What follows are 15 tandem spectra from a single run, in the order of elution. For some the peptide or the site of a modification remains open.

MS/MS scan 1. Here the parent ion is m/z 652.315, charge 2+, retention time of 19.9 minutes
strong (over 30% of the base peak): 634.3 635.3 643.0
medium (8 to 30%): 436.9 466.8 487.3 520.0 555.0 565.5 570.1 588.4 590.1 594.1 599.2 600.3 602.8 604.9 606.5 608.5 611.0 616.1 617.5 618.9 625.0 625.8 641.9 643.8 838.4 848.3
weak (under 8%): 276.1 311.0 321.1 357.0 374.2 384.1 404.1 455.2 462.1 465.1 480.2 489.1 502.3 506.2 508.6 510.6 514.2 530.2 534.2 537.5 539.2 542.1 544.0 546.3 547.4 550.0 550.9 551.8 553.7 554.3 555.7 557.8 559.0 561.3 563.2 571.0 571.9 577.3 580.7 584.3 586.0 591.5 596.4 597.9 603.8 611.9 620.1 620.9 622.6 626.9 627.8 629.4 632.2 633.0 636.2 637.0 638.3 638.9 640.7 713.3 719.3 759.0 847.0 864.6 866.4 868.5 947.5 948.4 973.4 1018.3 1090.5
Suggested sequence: AAAAAVEEQGEEK with an M+1 precursor, probability 0.90
Share of listed intensity explained: 13%; Cleavages seen: 6 of 12; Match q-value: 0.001; Observed mass: 1302.615 Da (M+1 peak)
Ions assigned: {"y2": 276.1, "y4": 462.1, "y5": 590.1, "y6": 719.3, "y7": 848.3, "y8": 947.5, "b6": 455.2, "b7": 584.3, "b8": 713.3, "prec-18^2": 643.0}

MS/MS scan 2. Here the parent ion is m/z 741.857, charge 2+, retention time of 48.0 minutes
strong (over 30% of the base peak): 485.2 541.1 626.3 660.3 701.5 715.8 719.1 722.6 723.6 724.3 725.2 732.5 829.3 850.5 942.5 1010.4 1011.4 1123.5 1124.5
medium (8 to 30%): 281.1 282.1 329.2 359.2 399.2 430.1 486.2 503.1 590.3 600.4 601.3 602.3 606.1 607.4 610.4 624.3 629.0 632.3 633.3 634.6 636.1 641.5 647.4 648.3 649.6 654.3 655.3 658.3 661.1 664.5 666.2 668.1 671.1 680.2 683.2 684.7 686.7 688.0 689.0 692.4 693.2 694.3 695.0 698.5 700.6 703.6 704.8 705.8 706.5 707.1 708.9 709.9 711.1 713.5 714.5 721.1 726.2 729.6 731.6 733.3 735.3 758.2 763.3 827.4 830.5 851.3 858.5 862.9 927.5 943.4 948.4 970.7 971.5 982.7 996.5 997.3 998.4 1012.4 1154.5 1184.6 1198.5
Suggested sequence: STGILC[+57.0215]SYDPNVR with an M+1 precursor, probability 0.99
Share of listed intensity explained: 24%; Cleavages seen: 7 of 12; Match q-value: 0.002; Observed mass: 1481.699 Da (M+1 peak)
Ions assigned: {"y4": 485.2, "y5": 600.4, "y6": 763.3, "y7": 850.5, "y8": 1010.4, "y9": 1123.5, "y11^2": 647.4, "b4": 359.2, "b6": 632.3, "b9": 997.3, "prec-18^2": 732.5, "y4+i": 486.2, "y7+i": 851.3, "y8+i": 1011.4, "y9+i": 1124.5}

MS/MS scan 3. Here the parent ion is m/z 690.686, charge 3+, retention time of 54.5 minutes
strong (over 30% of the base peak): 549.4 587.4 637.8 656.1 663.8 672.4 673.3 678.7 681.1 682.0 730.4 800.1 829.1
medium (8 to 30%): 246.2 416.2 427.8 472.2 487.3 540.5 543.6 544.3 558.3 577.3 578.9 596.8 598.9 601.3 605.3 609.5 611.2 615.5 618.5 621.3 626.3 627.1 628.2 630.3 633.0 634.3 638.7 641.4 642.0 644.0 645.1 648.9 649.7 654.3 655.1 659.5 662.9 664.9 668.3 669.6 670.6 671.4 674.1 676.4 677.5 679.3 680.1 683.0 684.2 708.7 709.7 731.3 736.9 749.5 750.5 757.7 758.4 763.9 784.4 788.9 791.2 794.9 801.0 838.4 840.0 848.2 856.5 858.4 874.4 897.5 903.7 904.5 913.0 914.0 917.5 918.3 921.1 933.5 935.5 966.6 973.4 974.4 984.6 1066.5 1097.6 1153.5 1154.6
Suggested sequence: IGATEPSQLSIDQN[+0.9840]AQGLAR, probability 0.95
Share of listed intensity explained: 24%; Cleavages seen: 12 of 19; Observed mass: 2069.036 Da
Ions assigned: {"y2": 246.2, "y4": 416.2, "y5": 544.3, "y6": 615.5, "y7": 730.4, "y8": 858.4, "y9": 973.4, "y11^2": 587.4, "y12^2": 644.0, "y15^2": 800.1, "b5": 472.2, "b8": 784.4, "b9": 897.5, "b10": 984.6, "b11": 1097.6, "b11^2": 549.4, "b15^2": 763.9, "b17^2": 856.5, "b18^2": 913.0, "y7+i": 731.3, "y9+i": 974.4}

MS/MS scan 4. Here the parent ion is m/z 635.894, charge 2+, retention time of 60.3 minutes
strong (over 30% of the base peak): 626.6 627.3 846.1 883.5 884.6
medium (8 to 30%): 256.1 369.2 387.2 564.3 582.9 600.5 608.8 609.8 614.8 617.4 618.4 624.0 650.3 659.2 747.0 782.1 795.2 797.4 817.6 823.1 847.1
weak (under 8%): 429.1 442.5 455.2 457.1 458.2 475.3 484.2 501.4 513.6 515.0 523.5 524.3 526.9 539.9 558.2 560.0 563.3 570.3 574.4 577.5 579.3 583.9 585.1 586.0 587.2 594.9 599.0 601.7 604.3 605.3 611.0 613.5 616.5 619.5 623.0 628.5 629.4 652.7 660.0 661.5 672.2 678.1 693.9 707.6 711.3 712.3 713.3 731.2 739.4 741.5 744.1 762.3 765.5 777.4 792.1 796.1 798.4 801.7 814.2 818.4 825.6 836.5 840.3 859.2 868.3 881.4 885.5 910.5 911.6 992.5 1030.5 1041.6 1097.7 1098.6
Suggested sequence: TATIPVLVSQLK with an M+1 precursor, probability 0.98
Share of listed intensity explained: 34%; Cleavages seen: 5 of 11; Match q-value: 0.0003; Observed mass: 1269.773 Da (M+1 peak)
Ions assigned: {"y4": 475.3, "y5": 574.4, "y8": 883.5, "y10": 1097.7, "b4": 387.2, "b5": 484.2, "b3-18": 256.1, "b4-18": 369.2, "b8-18": 777.4, "b10-18": 992.5, "prec-18^2": 626.6, "prec-17^2": 627.3, "y8+i": 884.6}

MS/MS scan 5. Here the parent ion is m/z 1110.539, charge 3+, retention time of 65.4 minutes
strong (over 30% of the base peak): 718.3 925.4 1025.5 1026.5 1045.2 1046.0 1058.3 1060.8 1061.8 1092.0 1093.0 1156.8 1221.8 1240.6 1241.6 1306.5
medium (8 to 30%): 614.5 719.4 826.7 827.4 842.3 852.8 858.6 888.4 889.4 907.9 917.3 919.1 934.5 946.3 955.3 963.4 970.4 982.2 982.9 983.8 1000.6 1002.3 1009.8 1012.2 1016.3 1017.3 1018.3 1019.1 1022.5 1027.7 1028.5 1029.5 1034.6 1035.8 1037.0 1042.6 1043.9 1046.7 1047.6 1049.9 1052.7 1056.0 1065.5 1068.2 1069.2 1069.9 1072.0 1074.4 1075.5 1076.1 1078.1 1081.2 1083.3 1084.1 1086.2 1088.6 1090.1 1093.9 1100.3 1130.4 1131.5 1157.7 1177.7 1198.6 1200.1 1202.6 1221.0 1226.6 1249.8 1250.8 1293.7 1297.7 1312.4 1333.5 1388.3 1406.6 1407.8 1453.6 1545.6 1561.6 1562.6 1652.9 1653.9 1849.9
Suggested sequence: AMGYGARPEPPLPPDASNTLYIEGLPANC[+57.0215]TR with an M+1 precursor, probability 0.90
Share of listed intensity explained: 29%; Cleavages seen: 10 of 30; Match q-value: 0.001; Observed mass: 3328.595 Da (M+1 peak)
Ions assigned: {"y6": 718.3, "y8": 888.4, "y9": 1017.3, "y10": 1130.4, "y11": 1293.7, "y12": 1406.6, "y19^2": 1045.2, "y22^2": 1198.6, "y27^2": 1453.6, "b12": 1240.6, "b21^2": 1100.3, "b22^2": 1156.8, "b23^2": 1221.0, "b24^2": 1249.8, "b25^2": 1306.5, "y6+i": 719.4, "y8+i": 889.4, "y10+i": 1131.5, "b12+i": 1241.6}

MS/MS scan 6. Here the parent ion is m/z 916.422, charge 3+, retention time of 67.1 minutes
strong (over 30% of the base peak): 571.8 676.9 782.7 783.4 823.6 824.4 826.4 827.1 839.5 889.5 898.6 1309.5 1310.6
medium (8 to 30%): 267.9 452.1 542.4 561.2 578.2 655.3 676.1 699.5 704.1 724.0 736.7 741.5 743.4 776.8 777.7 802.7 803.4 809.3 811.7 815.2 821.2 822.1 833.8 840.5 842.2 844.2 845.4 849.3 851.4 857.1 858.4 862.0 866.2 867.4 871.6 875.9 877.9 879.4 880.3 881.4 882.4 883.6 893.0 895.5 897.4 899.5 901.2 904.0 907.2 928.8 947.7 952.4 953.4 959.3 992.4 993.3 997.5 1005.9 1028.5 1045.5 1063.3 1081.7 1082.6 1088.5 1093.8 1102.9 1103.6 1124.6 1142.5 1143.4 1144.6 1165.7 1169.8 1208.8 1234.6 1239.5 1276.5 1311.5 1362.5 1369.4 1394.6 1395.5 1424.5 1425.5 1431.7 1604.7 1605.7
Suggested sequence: SELLVDDNTDYEPLPGGEQIC[+57.0215]PER with an M+1 precursor, probability 0.90
Share of listed intensity explained: 16%; Cleavages seen: 6 of 23; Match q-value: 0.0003; Observed mass: 2746.244 Da (M+1 peak)
Ions assigned: {"y4": 561.2, "y10": 1142.5, "y10^2": 571.8, "y12^2": 676.9, "y13^2": 741.5, "y19^2": 1102.9, "b5": 542.4, "b12": 1394.6, "b14": 1604.7, "b15^2": 851.4, "y9 or y18^2": 1045.5, "y10+i": 1143.4, "b12+i": 1395.5, "b14+i": 1605.7}

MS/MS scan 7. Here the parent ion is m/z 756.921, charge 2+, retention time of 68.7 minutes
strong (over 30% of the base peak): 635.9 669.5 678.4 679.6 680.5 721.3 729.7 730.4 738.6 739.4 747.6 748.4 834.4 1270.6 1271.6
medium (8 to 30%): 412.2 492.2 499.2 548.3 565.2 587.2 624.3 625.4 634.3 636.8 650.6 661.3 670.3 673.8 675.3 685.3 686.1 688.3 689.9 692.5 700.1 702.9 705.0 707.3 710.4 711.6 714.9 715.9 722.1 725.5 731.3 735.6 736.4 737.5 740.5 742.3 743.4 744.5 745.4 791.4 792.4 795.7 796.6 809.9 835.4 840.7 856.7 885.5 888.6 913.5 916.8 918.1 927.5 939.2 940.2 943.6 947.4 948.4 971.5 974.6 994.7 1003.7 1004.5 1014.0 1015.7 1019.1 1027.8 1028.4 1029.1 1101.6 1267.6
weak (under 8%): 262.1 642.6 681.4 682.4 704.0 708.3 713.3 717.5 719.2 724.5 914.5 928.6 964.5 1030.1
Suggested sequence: QIPLLLSIDEQDK with an M+1 precursor, probability 0.99
Share of listed intensity explained: 21%; Cleavages seen: 6 of 12; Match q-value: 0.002; Observed mass: 1511.827 Da (M+1 peak)
Ions assigned: {"y2": 262.1, "y5": 634.3, "y7": 834.4, "y8": 947.4, "y11": 1270.6, "y11^2": 635.9, "y12^2": 692.5, "b5": 565.2, "b6": 678.4, "b5-17": 548.3, "b6-17": 661.3, "prec-18^2": 747.6, "y7+i": 835.4, "y8+i": 948.4, "y11+i": 1271.6}

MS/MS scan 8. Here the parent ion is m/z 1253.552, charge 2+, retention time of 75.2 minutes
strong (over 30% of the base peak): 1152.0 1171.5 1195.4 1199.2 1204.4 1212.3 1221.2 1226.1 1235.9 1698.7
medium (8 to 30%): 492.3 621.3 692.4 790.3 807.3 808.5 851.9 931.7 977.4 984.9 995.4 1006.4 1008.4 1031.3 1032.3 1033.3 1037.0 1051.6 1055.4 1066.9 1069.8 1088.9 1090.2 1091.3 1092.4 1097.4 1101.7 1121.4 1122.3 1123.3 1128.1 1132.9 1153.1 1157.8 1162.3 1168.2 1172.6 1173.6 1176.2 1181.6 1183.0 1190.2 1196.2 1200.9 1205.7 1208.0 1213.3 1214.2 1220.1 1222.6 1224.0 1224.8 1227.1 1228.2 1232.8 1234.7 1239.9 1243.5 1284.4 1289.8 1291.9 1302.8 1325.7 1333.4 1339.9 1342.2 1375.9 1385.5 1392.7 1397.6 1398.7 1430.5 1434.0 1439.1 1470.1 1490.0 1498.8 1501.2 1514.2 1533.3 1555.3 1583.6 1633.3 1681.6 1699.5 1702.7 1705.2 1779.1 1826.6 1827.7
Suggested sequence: EDISSFEN[+0.9840]GEIYDQADAEGFIR, probability 0.98
Share of listed intensity explained: 23%; Cleavages seen: 10 of 21; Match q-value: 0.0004; Observed mass: 2505.089 Da
Ions assigned: {"y4": 492.3, "y5": 621.3, "y6": 692.4, "y7": 807.3, "y9": 1006.4, "y10": 1121.4, "y11": 1284.4, "y12": 1397.6, "y14": 1583.6, "y15": 1698.7, "b12": 1385.5, "b10-18": 1091.3, "b11-18": 1204.4, "b7-18 or y7-17": 790.3, "b15-18 or y15-17": 1681.6, "y7+i": 808.5, "b10-18+i": 1092.4, "y10+i": 1122.3, "y12+i": 1398.7}

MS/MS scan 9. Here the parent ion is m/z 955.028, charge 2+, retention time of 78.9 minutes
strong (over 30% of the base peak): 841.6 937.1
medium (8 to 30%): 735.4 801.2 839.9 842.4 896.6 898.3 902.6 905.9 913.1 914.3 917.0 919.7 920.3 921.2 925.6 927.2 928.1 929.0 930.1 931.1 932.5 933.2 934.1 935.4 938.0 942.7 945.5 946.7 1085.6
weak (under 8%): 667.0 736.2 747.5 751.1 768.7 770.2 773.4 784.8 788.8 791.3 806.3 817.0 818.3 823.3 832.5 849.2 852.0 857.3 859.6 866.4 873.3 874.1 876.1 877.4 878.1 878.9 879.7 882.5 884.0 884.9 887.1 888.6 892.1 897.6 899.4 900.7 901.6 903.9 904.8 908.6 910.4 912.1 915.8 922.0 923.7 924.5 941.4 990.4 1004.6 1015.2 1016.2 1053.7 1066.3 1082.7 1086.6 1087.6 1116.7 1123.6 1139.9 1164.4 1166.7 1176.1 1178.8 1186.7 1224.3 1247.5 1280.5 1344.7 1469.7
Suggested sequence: none found
Observed mass: 1908.041 Da

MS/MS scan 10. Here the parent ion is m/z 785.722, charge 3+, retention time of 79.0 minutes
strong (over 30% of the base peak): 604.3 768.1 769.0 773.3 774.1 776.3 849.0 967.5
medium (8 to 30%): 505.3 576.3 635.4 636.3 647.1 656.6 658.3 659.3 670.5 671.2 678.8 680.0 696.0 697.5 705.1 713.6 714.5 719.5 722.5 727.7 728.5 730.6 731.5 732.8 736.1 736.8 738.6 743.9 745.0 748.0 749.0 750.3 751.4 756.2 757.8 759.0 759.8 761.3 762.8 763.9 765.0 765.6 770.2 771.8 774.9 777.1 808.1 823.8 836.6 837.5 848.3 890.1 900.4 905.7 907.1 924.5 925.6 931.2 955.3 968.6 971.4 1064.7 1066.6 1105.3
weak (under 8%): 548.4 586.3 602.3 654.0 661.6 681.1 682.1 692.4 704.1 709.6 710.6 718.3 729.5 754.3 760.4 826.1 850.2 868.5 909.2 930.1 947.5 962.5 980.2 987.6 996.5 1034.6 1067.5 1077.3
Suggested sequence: none found
Observed mass: 2354.144 Da

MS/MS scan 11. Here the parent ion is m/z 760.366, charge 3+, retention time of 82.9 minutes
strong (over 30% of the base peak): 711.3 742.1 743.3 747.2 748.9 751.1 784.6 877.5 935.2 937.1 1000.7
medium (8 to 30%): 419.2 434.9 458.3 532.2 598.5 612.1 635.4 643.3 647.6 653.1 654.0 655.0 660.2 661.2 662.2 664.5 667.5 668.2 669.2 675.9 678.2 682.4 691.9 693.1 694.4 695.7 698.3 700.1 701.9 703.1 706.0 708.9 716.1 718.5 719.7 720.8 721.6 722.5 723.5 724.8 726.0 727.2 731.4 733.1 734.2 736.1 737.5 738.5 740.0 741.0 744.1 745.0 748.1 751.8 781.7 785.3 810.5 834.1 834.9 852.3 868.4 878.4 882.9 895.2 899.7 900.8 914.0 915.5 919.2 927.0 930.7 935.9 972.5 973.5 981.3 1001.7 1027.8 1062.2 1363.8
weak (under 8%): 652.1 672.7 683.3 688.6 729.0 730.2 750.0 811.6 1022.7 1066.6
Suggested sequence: DYMDSVGDSLDLVPIAAFHGR with an M+1 precursor, probability 0.90
Share of listed intensity explained: 18%; Cleavages seen: 7 of 20; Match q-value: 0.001; Observed mass: 2278.076 Da (M+1 peak)
Ions assigned: {"y8": 868.4, "y11^2": 598.5, "y15^2": 784.6, "y16^2": 834.1, "y17^2": 877.5, "y18^2": 935.2, "y19^2": 1000.7, "b5": 612.1, "b6": 711.3, "b13^2": 706.0}

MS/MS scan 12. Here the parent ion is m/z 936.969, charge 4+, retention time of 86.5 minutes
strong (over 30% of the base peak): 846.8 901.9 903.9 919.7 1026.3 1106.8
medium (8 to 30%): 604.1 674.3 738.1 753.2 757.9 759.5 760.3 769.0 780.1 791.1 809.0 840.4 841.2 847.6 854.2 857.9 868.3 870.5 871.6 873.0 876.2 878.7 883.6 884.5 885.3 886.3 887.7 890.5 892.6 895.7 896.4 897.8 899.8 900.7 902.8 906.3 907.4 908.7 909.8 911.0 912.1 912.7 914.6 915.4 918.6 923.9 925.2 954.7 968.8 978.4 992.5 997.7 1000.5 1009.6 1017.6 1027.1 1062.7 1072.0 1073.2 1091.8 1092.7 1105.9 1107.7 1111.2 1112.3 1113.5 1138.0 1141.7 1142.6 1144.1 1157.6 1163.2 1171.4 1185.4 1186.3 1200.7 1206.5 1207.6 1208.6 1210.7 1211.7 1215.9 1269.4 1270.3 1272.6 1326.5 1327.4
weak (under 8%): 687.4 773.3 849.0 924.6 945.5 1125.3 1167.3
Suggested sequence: NLFHAVYVFDPASAC[+57.0215]GAETIDTILSLHQDSVPVR with an M+2 precursor, probability 0.30 or N[+0.9840]LFHAVYVFDPASAC[+57.0215]GAETIDTILSLHQDSVPVR with an M+1 precursor, probability 0.05
The extra dalton could be deamidation or an isotope peak.
Observed mass: 3743.847 Da (M+2 peak)
Ions assigned under the best match: {"y18^2": 997.7, "y21^2": 1141.7, "y24^2": 1269.4, "b10": 1206.5, "b17-18^2": 901.9, "y24^3 or b15^2": 846.8, "y19^2 or b19^2": 1026.3, "b10+i": 1207.6}

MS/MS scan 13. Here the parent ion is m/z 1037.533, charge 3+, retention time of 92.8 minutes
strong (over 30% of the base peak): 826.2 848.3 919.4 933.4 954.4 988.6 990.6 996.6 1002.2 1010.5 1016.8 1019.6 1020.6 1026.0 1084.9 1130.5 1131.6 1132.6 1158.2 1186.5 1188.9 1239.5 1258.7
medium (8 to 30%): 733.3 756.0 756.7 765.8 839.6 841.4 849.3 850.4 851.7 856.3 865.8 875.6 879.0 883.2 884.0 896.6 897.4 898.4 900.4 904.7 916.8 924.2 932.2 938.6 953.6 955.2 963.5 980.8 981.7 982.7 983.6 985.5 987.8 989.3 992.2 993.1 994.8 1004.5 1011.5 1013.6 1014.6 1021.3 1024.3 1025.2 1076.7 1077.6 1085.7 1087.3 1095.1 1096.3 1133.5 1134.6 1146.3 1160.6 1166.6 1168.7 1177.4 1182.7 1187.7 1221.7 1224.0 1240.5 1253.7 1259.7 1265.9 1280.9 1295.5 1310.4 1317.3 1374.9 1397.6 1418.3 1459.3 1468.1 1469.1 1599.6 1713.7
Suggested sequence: SMGAIFQNHLQAVLPAILDGLADENESVR with an M+2 precursor, probability 0.99
Share of listed intensity explained: 19%; Cleavages seen: 11 of 28; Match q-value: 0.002; Observed mass: 3109.577 Da (M+2 peak)
Ions assigned: {"y6": 733.3, "y7": 848.3, "y8": 919.4, "y21^2": 1130.5, "b13": 1397.6, "b14^2": 756.0, "b17^2": 896.6, "b19^2": 1010.5, "b22^2": 1131.6, "b23^2": 1188.9, "b25^2": 1310.4, "b26^2": 1374.9, "b27^2": 1418.3}

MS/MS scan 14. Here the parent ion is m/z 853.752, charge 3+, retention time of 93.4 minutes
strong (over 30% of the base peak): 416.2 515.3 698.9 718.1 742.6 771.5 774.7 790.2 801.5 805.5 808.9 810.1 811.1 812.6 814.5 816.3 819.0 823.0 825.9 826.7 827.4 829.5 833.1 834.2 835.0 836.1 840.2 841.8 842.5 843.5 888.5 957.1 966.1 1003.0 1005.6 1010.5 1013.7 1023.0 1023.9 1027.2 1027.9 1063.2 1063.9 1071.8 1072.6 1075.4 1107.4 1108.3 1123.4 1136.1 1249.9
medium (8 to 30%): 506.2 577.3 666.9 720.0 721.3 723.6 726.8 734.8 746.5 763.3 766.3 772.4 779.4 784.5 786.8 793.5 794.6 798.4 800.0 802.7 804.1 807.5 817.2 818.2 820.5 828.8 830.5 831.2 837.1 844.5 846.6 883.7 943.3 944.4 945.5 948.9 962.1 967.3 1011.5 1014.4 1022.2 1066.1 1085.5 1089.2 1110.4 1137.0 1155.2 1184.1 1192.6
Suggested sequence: YSIAANYNILNDMMDNSLVAGLR with an M+1 precursor, probability 0.90
Share of listed intensity explained: 21%; Cleavages seen: 13 of 22; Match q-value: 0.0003; Observed mass: 2558.234 Da (M+1 peak)
Ions assigned: {"y4": 416.2, "y5": 515.3, "y8": 829.5, "y9": 944.4, "y10": 1075.4, "y14^2": 774.7, "y16^2": 888.5, "y18^2": 1027.2, "b5": 506.2, "b9": 1010.5, "b10": 1123.4, "b13^2": 742.6, "b17^2": 966.1, "b20^2": 1107.4, "b21^2": 1136.1, "b22^2": 1192.6, "y8+i": 830.5, "b9+i": 1011.5}

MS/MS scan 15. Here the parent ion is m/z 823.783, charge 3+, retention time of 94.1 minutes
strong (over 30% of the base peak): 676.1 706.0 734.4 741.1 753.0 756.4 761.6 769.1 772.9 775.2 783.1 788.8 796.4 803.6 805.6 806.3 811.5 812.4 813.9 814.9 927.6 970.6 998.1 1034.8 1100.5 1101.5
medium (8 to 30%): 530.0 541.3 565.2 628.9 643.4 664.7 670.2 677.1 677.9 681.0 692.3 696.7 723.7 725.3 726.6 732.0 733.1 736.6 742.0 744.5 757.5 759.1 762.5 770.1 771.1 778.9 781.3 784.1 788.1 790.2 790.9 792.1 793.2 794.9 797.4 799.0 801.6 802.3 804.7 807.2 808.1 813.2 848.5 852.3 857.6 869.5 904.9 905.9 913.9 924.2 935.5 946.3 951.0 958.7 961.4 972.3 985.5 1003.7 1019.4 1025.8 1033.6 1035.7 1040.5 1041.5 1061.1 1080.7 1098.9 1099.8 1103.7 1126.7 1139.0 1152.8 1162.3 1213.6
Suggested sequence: HLFDYPVLDLGTGN[+0.9840]GLLLQALAK, probability 0.85
Share of listed intensity explained: 20%; Cleavages seen: 13 of 22; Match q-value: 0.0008; Observed mass: 2468.327 Da
Ions assigned: {"y6": 643.4, "y7": 756.4, "y8": 869.5, "y10": 1041.5, "y13^2": 628.9, "b5": 676.1, "b8": 985.5, "b9": 1100.5, "b10": 1213.6, "b14^2": 772.9, "b16^2": 857.6, "b17^2": 913.9, "b18^2": 970.6, "b19^2": 1034.8, "b21^2": 1126.7, "b22^2": 1162.3, "b5+i": 677.1, "y7+i": 757.5}

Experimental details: The peptides come from proteins digested with trypsin. The peptide ions were fragmented by CID. Fragment masses are of low resolution, good to about 0.5 m/z.